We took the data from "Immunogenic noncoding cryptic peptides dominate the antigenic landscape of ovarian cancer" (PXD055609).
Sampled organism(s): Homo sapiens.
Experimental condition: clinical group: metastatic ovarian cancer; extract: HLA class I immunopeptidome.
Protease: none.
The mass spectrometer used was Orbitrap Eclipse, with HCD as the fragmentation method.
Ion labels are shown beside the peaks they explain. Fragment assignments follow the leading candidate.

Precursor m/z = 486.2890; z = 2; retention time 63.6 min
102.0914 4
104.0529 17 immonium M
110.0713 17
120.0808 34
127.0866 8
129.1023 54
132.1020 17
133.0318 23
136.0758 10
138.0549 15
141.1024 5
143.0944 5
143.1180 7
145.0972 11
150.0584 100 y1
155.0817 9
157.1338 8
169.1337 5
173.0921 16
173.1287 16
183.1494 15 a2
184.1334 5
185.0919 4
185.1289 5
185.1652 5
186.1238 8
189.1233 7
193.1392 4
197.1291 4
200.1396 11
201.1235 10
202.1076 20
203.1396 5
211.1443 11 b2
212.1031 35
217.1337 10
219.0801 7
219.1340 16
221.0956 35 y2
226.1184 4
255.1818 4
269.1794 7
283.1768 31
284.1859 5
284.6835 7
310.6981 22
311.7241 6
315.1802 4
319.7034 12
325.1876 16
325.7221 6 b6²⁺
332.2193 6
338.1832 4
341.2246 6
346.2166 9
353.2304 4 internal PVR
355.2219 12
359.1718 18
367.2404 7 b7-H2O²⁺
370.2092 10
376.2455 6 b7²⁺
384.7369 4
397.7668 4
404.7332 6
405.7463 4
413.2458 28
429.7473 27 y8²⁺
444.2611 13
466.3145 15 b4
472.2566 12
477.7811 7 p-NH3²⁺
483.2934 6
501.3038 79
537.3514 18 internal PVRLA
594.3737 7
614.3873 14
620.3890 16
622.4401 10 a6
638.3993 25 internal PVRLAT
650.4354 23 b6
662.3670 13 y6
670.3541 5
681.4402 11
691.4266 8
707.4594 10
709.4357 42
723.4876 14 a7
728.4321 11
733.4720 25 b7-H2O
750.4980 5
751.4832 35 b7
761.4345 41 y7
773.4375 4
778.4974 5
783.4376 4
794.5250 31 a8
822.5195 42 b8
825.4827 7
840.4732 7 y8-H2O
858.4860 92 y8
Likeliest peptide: LPVRLATAM, confident, 98%
Mods: none; Calculated monoisotopic mass: 970.5634 Da; Explained intensity: 41%; Cleavages seen: 7 of 8; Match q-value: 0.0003; Taxon: Homo sapiens; Residues the ladder does not order: L5-A6
Another precursor seems to contribute: FPNIPGKSL, 2+, precursor 486.78. Ions: y1 132.1020, y2 219.1340, b3 359.1718, b4 472.2566, y5 501.3038, y6 614.3873, y7 728.4321, y8 825.4827